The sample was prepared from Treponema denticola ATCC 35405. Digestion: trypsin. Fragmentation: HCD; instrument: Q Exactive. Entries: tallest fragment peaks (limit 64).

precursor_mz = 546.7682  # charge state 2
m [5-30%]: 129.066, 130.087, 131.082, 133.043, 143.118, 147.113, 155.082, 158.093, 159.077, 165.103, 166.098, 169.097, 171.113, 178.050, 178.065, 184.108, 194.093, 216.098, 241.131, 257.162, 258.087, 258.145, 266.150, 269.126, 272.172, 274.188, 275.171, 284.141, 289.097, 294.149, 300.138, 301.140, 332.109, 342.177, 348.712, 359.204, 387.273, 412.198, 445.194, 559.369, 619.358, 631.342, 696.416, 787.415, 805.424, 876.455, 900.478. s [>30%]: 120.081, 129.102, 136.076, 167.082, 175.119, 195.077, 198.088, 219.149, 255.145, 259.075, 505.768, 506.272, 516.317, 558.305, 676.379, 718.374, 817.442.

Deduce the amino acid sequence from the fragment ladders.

The neutral mass calculated from the precursor m/z 546.7682 and charge 2+ is 1091.522 Da.

y ions, from the C-terminus, starting at water plus a proton (19.018):
y1 175.119: +156.101 = R
y2 274.188: +99.069 = V
y3 387.273: +113.085 = L/I
y4 516.317: +129.044 = E
y5 631.342: +115.025 = D
y6 718.374: +87.032 = S
y7 817.442: +99.068 = V
Intact peptide (MH+) less the final y ion: 275.09 = possibly M(+15.99) + Q (order not shown)

These singly charged ions give only part of the sequence: [275.09 Da]VSDELVR. Leu and Ile weigh the same, so both are written L.

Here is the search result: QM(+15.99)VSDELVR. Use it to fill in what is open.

- QM(+15.99): calculated 275.094, observed 275.09
Total: 1091.528 Da calculated, 1091.522 Da from the precursor.

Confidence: 90%
Fragment matches: 158.09 (y1-17) | 175.12 (y1) | 257.16 (y2-17) | 259.08 (b2-17) | 274.19 (y2) | 332.11 (int(SDE)) | 387.27 (y3) | 445.19 (int(SDEL)) | 516.32 (y4) | 631.34 (y5) | 718.37 (y6) | 817.44 (y7) | 900.48 (y8-64)